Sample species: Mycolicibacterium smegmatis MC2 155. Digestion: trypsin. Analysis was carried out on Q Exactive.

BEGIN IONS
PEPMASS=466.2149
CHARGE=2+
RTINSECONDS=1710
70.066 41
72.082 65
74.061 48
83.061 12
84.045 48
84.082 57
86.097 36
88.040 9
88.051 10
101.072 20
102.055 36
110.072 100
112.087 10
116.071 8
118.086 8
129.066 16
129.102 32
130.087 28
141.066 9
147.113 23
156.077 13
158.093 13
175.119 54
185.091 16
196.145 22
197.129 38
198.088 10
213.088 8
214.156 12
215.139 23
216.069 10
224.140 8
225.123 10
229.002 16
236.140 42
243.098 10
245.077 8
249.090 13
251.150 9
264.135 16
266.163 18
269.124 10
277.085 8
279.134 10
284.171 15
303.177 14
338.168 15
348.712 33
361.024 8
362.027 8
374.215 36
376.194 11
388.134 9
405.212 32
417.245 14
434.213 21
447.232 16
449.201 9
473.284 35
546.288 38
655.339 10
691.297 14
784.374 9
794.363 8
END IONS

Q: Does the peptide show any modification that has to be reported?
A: Yes, report oxidation on M1.

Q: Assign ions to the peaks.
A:
147.113: y1 +K
284.171: y2 +H
655.339: y5 +EEL
784.374: y6 +E
277.085: b2 +M(+15.99)E
129.102: y1-18
130.087: y1-17
266.163: y2-18
213.088: b2-64
249.090: a2
434.213: p-64^2
84.045: imm(E-18)
84.082: imm(K-17)
86.097: imm(L/I)
102.055: imm(E)
110.072: imm(H)

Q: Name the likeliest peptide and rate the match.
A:
#1 M(+15.99)EEELHK | confident, 98%

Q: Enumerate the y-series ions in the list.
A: y1, y2, y5 and y6.